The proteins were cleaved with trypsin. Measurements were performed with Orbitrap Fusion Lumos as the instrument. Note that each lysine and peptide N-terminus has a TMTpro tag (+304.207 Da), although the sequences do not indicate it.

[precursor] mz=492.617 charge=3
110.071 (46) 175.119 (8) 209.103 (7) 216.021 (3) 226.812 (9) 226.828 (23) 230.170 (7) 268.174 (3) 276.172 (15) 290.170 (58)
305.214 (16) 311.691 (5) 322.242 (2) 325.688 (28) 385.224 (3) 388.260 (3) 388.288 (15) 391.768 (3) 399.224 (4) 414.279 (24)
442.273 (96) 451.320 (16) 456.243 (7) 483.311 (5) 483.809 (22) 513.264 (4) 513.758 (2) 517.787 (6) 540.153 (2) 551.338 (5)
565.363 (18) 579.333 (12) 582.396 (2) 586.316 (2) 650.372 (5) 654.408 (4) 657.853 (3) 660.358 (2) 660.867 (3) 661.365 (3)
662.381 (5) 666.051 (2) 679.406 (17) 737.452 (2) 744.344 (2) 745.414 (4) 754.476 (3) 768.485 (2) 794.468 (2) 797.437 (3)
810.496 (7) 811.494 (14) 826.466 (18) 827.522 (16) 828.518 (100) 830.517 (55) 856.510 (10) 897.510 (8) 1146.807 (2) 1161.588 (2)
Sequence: HHAFNNK
Conf.: confident
Alternative assignments: none found
Bond coverage: 6 of 6
Neutral mass: 1474.829 Da
Order not shown by the fragments: none
Ion assignments: 451.320 y1; 565.363 y2; 679.406 y3; 897.510 y5; 517.787 y6^2+; 442.273 b1; 579.333 b2; 290.170 b2^2+; 650.372 b3; 325.688 b3^2+; 797.437 b4; 399.224 b4^2+; 456.243 b5^2+; 513.264 b6^2+; 662.381 y3-NH3; 414.279 a1; 551.338 a2; 209.103 internal-HA; 110.071 H immonium; 305.214 whole tag